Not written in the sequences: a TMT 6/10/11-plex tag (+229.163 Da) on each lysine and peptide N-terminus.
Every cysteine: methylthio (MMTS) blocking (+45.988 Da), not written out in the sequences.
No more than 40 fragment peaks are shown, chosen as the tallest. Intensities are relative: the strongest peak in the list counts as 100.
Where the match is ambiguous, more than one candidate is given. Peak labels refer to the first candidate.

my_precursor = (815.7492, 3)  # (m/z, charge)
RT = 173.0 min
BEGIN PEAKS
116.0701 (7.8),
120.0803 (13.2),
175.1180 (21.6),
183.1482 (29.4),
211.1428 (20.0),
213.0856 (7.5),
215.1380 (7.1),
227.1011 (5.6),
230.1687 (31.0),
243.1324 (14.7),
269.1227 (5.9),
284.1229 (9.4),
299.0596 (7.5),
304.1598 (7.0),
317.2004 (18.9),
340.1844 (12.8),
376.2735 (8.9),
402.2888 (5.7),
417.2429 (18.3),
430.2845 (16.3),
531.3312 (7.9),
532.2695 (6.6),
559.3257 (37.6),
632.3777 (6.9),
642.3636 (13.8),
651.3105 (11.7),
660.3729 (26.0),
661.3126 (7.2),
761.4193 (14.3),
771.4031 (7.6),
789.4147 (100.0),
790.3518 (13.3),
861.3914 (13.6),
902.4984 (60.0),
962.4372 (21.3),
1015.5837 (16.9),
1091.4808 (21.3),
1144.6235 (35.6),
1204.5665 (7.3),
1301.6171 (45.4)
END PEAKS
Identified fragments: {"y1+ +R": 175.1180, "y2+ +E": 304.1598, "y3+ +L": 417.2429, "y4+ +D": 532.2695, "y5+ +E": 661.3126, "y6+ +E": 790.3518, "y7+ +A": 861.3914, "y8+ +T": 962.4372, "y9+ +E": 1091.4808, "y10+ +L": 1204.5665, "y11+ +P": 1301.6171, "y11++": 651.3105, "b1+ +S": 317.2004, "b2+ +L": 430.2845, "b3+ +E": 559.3257, "b4+ +T": 660.3729, "b5+ +E": 789.4147, "b6+ +I": 902.4984, "b7+ +I": 1015.5837, "b8+ +E": 1144.6235, "b4-H2O+": 642.3636, "b5-H2O+": 771.4031, "a2+": 402.2888, "a3+": 531.3312, "a4+": 632.3777, "a5+": 761.4193, "int. PL-CO": 183.1482, "int. PL": 211.1428, "int. LE-CO": 215.1380, "int. EP": 227.1011, "int. LE": 243.1324, "int. IEP": 340.1844, "cleaved tag": 230.1687}
Matches:
- SLETEIIEPLETAEEDLER (confidence 0.99)
Mods: only the fixed ones | Precursor mass error: -4.7 ppm | Intensity explained: 92% | Cleavages seen: 18 of 18 | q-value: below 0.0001 | Protein match: Nestin (Nes, P21263) | Protein positions: 1145-1163 | Measured neutral mass: 2444.226 Da | Residues whose order the peaks leave open: none

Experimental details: The study's record names Mus musculus and Rattus norvegicus. The peptides result from digestion with trypsin. Acquisition was done on Q Exactive HF.